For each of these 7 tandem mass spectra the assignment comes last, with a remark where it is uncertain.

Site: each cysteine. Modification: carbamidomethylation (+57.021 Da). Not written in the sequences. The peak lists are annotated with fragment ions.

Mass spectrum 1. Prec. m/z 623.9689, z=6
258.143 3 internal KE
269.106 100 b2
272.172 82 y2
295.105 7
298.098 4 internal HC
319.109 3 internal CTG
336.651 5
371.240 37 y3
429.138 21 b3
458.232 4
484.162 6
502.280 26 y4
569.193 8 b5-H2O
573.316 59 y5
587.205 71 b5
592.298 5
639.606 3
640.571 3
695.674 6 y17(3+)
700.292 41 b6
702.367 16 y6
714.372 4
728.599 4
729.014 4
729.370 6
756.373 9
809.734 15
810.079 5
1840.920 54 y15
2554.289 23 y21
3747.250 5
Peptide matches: {"MHCTGLEGEGIKEIVEDARIEDRNHFEAMVPR": "fairly high, 90%"}
Modified residues: only the fixed ones

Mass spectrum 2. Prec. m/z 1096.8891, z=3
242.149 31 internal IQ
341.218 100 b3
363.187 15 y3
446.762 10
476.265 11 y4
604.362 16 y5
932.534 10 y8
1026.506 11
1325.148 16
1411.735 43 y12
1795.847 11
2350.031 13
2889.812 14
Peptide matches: {"VIQLTSSIIDSEESDLFGYMQTNLKITDK": "low, 60%"}

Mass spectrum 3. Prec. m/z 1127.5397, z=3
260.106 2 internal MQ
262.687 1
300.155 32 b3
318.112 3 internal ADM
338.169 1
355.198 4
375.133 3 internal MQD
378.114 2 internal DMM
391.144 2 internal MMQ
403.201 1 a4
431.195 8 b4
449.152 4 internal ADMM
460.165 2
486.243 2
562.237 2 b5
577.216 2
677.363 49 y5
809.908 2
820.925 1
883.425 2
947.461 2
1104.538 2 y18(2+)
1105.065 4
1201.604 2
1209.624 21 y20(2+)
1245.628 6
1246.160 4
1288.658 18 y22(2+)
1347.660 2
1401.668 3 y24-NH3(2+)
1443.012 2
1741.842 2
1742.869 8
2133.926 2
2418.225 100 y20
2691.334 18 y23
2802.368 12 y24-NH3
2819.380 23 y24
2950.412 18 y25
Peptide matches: {"IADMMQDSAPIAMIQFPNTPRPYDYPLER": "fairly high, 90%"}
Modified residues: none

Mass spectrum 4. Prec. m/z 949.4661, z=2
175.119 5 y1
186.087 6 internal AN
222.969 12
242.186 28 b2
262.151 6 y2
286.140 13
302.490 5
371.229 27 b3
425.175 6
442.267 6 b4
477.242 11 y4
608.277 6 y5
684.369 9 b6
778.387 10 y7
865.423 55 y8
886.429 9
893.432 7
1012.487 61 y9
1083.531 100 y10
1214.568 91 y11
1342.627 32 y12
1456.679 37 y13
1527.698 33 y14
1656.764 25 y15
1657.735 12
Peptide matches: {"LKEANQMAFSGLMSQSR": "high, 99%"}
Modified residues: none

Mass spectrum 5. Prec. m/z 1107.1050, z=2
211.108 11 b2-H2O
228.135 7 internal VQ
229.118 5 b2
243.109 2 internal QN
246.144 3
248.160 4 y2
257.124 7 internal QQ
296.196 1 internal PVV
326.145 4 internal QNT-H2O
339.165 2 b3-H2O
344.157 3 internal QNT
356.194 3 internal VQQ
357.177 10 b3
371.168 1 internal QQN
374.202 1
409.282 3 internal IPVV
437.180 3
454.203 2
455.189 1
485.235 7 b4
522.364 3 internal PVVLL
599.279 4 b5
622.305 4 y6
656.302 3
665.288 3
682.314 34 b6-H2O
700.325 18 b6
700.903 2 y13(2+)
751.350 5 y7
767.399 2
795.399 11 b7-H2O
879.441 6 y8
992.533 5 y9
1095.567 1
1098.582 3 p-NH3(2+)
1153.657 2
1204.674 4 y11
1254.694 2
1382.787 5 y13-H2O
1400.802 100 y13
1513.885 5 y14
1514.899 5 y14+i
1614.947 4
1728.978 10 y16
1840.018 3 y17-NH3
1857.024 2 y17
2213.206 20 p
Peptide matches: {"(+42.01)-SVQQNTIPVVLLKEGTSETK": "high, 99%"}
Modified residues: acetylation on the N-terminus

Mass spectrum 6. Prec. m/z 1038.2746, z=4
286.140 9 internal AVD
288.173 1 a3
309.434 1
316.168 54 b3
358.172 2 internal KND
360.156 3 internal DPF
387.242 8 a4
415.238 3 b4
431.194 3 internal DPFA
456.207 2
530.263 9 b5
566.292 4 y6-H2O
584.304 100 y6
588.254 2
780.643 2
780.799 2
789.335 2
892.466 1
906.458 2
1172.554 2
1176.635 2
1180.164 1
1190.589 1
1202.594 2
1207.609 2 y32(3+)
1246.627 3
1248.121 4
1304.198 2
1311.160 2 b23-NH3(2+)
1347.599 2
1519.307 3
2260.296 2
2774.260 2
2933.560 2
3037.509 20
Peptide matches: {"MLAVDPFADENNLILHFLINKNDILDMARNDPPADGK": "low, 60%"}

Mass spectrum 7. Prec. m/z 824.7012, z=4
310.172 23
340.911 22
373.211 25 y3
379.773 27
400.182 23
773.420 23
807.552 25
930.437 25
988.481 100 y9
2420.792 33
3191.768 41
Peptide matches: {"AVRPLTEIKSVESIVTELQTIVSSMPNPEK": "low, 60%"}

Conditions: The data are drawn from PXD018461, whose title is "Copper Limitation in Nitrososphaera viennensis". The origin of the sample is Nitrososphaera viennensis EN76. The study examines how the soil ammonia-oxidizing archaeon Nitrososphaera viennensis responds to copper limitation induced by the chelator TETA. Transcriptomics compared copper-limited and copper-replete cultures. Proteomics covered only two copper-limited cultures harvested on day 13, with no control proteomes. The proteins underwent trypsin digestion. Spectra were acquired on Q Exactive Plus. The software merged each recognised isotope cluster into one peak at charge 1.